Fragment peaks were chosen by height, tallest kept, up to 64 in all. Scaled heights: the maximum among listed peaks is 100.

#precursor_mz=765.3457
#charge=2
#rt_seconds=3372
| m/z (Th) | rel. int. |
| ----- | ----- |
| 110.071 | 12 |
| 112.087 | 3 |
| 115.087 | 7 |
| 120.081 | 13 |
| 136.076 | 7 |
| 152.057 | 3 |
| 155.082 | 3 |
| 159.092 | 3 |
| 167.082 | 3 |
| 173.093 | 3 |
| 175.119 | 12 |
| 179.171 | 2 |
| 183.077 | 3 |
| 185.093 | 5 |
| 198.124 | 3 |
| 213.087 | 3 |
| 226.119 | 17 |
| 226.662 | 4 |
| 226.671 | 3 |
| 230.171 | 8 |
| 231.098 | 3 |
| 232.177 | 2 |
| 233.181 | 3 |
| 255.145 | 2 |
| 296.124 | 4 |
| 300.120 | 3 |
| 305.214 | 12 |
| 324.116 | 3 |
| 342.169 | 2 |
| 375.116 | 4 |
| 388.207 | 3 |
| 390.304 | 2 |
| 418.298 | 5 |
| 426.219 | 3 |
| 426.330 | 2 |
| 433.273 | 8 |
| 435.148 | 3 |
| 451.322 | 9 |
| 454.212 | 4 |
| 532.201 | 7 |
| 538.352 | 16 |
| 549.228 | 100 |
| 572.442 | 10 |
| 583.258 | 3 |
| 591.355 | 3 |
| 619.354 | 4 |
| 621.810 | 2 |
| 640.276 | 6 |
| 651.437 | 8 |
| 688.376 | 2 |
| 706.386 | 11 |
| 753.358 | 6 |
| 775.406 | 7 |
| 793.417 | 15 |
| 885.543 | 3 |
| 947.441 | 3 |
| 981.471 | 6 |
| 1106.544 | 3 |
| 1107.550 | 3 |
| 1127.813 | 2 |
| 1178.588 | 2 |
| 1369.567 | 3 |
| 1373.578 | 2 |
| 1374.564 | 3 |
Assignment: (tmtpro)-C(mmts)EGLLDPQC(mmts)R
Certainty: 99%
Mods: a TMTpro tag on the N-terminus, methylthio (MMTS) blocking on C1 and methylthio (MMTS) blocking on C9; Matched intensity: 41%; Bond coverage: 7 of 9; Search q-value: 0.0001; Species: Homo sapiens; Peptide ends: one end was not made by the enzyme; Stretches of unproven order: L5-D6, P7-Q8
Ions assigned: y1 (175.119), y2 (324.116), y4 (549.228), y8 (947.441), b1 (454.212), b2 (583.258), b3 (640.276), b4 (753.358), b6 (981.471), y3-NH3 (435.148), y4-NH3 (532.201), a1 (426.219), PQC(mmts) internal (375.116), imm. R-NH3 (112.087), whole tag (305.214)

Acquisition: Material from Homo sapiens was analysed. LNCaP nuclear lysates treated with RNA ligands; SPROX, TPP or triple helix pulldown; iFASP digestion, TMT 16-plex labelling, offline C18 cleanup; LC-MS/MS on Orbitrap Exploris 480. Experimental condition: strain: LNCaP; material: nuclear lysate. The digestion used trypsin. Spectra were recorded on Orbitrap Exploris 480 using HCD fragmentation.